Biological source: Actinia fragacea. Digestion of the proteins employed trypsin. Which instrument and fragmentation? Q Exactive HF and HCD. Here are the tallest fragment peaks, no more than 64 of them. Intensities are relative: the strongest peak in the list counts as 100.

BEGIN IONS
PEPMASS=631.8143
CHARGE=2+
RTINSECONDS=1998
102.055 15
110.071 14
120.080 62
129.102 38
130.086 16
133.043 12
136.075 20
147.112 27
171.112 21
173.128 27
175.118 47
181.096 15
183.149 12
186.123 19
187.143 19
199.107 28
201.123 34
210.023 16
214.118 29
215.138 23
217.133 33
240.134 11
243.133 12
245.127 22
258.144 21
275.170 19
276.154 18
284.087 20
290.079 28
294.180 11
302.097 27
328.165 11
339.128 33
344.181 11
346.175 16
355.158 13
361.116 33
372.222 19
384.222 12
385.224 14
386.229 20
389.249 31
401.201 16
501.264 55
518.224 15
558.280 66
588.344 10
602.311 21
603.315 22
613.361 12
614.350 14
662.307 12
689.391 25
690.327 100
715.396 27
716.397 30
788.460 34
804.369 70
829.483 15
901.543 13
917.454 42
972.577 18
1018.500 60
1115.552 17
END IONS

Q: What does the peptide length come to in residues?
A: It contains 11 residues.

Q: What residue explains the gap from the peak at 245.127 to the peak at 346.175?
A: Gap: 101.048 | Match: threonine (T) | Residue mass: 101.048

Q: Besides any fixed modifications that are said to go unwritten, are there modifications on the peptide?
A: None to report.

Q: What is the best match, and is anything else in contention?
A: FPTINPSTEEK
Probability: 99%

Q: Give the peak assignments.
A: 690.327 = y6, 804.369 = y7, 558.280 = y10^2, 120.080 = imm F, 1018.500 = y9, 917.454 = y8, 129.102 = y1-18, 217.133 = a2, 147.112 = y1, 245.127 = b2, 258.144 = y2-18, 276.154 = y2, 1115.552 = y10, 346.175 = b3, 130.086 = y1-17, 102.055 = imm E, 328.165 = b3-18

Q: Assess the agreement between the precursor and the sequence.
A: The error is -3.9 ppm relative to the theoretical m/z of 631.8168.

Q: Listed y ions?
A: y1, y2, y6, y7, y8, y9 and y10.

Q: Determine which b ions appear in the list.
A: b2 and b3.

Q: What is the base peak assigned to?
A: You are looking at y6 at m/z 690.327, which corresponds to the last 6 residues (PSTEEK), charge 1+.